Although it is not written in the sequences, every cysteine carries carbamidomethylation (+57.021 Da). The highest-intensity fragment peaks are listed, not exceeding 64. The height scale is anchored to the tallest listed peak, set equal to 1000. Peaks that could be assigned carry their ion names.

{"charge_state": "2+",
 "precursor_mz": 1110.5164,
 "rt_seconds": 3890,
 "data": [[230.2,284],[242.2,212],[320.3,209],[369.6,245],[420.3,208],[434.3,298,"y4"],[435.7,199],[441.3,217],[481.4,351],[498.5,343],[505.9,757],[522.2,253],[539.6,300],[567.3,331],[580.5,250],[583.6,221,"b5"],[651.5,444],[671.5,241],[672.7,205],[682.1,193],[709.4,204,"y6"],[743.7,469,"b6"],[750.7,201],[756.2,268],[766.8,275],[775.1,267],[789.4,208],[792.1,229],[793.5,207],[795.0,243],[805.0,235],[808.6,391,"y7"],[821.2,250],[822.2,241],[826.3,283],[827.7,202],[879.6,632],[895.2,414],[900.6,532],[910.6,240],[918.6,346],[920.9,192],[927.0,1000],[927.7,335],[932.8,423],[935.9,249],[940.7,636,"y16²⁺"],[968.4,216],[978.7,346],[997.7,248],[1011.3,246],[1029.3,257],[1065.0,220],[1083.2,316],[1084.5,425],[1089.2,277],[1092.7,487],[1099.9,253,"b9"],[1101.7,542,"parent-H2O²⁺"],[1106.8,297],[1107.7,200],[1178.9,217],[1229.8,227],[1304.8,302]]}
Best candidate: SRPLECLDQLAEVCDEGTK
Assignment confidence: 90%
Mods: only the fixed ones | Elemental formula: C90H150N26O35S2 | Theoretical neutral mass: 2219.0198 Da | Error: -0.7 ppm | Explained intensity: 15% | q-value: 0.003 | Order taken from the database: S1-P3, L4-E5, L7-Q9, L10-E12, C14-D15, E16-K19

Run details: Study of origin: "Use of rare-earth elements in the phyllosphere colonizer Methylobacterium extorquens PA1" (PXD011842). The biological source of the sample is Methylorubrum extorquens PA1. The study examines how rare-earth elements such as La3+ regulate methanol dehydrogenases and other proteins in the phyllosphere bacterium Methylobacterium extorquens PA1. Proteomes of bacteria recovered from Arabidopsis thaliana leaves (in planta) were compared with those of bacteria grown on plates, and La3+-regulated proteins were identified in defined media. Proteolysis: trypsin. Instrument: Orbitrap Fusion, HCD. Fragment masses are of low resolution, good to about 0.5 m/z.